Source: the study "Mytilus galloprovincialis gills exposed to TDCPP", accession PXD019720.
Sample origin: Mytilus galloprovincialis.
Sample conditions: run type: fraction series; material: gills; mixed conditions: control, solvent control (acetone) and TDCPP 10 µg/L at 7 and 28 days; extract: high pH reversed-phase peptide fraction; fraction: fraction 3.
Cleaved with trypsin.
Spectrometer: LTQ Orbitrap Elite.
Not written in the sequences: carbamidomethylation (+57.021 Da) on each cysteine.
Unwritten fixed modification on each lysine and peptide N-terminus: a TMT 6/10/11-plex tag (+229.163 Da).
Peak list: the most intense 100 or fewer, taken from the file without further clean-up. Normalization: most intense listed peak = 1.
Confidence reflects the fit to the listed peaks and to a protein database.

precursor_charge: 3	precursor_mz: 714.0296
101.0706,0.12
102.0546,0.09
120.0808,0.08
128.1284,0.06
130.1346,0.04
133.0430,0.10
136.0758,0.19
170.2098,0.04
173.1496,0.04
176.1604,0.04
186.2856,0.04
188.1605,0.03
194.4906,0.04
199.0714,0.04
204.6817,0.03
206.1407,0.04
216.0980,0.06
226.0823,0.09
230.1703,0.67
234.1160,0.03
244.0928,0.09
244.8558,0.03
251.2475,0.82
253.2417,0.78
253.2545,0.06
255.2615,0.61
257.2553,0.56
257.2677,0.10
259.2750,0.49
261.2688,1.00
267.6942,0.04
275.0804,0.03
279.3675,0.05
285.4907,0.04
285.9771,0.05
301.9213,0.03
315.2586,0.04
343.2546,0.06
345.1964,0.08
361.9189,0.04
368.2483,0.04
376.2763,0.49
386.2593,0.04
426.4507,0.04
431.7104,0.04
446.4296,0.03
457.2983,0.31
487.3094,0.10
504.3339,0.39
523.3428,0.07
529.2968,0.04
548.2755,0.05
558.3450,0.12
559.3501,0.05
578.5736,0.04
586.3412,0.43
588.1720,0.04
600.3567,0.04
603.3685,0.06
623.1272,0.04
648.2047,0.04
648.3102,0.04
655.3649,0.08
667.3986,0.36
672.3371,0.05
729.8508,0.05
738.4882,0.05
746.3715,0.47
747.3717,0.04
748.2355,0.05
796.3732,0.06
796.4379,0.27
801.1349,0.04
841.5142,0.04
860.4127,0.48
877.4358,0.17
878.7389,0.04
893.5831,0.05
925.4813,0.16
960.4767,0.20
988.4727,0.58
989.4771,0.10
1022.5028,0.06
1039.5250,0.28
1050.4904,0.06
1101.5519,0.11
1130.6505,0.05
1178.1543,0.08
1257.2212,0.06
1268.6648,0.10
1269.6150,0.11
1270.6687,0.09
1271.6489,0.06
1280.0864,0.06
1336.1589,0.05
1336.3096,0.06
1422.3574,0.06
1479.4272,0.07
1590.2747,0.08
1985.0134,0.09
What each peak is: 376.28 is y1 | 504.33 is y2 | 667.40 is y3 | 796.44 is y4 | 925.48 is y5 | 1039.53 is y6 | 343.25 is b1 | 457.30 is b2 | 586.34 is b3 | 746.37 is b4 | 860.41 is b5 | 988.47 is b6 | 1101.55 is b7 | 487.31 is y2-NH3 | 1022.50 is y6-NH3 | 315.26 is a1 | 558.35 is a3 | 960.48 is a6 | 101.07 is Q immonium | 102.05 is E immonium | 133.04 is C(cam) immonium | 136.08 is Y immonium | 230.17 is intact tag | 128.13 is reporter | 130.13 is reporter | 559.35 is a3 iso1 | 747.37 is b4 iso1 | 989.48 is b6 iso1
Interpretation: LNECNQLNEEYQK, 99%
Theoretical neutral mass: 2139.0672 Da | Precursor error: -0.1 ppm | Bonds covered: 12 of 12 | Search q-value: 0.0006 | Source protein: Dynein heavy chain, axonemal (MGAL_10B085544, A0A8B6FT09) | Position in protein: 491-503 | Organism: Mytilus galloprovincialis | Measured neutral mass: 2139.067 Da | Residues the ladder does not order: none